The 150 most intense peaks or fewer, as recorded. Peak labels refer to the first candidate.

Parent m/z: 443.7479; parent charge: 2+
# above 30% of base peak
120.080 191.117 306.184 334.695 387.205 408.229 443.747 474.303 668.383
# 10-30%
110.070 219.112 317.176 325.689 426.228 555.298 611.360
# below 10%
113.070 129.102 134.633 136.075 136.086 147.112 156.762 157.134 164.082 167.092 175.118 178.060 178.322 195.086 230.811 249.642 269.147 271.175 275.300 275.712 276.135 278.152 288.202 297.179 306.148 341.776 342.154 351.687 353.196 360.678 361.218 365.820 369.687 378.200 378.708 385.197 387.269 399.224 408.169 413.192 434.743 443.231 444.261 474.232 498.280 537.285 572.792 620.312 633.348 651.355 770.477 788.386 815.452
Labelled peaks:
y2 +RI: 288.202
y3 +V: 387.269
y4 +S: 474.303
y5 +H: 611.360
y5^2: 306.184
y6 +G: 668.383
y6^2: 334.695
y7 +F: 815.452
y7^2: 408.229
b2 +AF: 219.112
b3 +G: 276.135
b4 +H: 413.192
b7^2 +SVR: 378.200
y2-NH3: 271.175
y5-H2O^2: 297.179
y6-NH3: 651.355
y6-H2O^2: 325.689
y7-H2O^2: 399.224
b7-NH3^2: 369.687
a2: 191.117
a4: 385.197
parent-H2O^2: 434.743
parent^2: 443.747
internal-GH-CO: 167.092
internal-GH: 195.086
internal-FGH: 342.154
immonium H: 110.070
immonium F: 120.080
ID: AFGHSVRI (very strong, 99%)
PTMs: none
Molecular formula: C40H63N13O10
Calculated mass: 885.4821 Da
Explained intensity: 76%
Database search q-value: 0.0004
Neutral mass: 885.481 Da
Specificity: one end was not made by the enzyme
Order not shown by the fragments: none

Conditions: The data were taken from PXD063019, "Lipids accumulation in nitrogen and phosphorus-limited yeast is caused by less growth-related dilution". The study's record names Yarrowia lipolytica and Rhodotorula toruloides. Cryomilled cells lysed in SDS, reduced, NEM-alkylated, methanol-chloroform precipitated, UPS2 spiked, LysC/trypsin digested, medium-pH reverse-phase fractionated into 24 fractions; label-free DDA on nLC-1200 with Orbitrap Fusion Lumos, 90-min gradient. Sample conditions: strain: IFO0880; material: cells; method: label-free data-dependent acquisition, Orbitrap Fusion Lumos. Enzyme: trypsin. Fragmentation method: HCD.